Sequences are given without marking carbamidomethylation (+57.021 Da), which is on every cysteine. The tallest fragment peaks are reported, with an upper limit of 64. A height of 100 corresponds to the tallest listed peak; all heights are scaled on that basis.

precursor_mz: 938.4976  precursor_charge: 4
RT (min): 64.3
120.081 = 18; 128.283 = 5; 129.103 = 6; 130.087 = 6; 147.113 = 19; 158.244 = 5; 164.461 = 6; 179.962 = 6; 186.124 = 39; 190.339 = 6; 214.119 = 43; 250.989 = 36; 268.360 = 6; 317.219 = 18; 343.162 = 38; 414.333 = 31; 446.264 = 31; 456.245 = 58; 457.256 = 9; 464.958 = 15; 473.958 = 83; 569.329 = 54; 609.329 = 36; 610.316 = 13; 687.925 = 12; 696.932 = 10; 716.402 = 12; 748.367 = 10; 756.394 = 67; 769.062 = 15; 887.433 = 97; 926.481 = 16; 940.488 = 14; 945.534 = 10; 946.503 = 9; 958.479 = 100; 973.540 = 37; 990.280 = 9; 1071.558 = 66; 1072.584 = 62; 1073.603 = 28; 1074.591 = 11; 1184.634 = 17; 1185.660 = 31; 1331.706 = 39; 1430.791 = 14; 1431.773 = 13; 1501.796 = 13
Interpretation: NVELLFSGLVINTAGEM[+15.9949]AGAFVAVFLLAMFYEGLK [99%]
Modifications: oxidation on M17; Chemical formula: C176H272N38O48S2; Bond coverage: 18 of 34; Protein: High affinity copper uptake protein 1 (SLC31A1, O15431); Protein positions: 53-87; Measured neutral mass: 3749.961 Da; Order taken from the database: N1-V2, S7-L9, V10-V22, G33-L34
Peak labels: y(1) at 147.11; y(3) at 317.22; y(4) at 446.26; y(5) at 609.33; y(6) at 756.39; y(7) at 887.43; y(8) at 958.48; y(9) at 1071.56; y(10) at 1184.63; y(11) at 1331.71; y(12) at 1430.79; y(13) at 1501.80; b(2) at 214.12; b(3) at 343.16; b(4) at 456.25; b(5) at 569.33; b(6) at 716.40; b(9) at 973.54; y(1)-H2O at 129.10; y(1)-NH3 at 130.09; a(2) at 186.12; immonium F at 120.08

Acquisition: The biological source of the sample is Homo sapiens. The peptides result from digestion with trypsin. Ion dissociation was performed by HCD.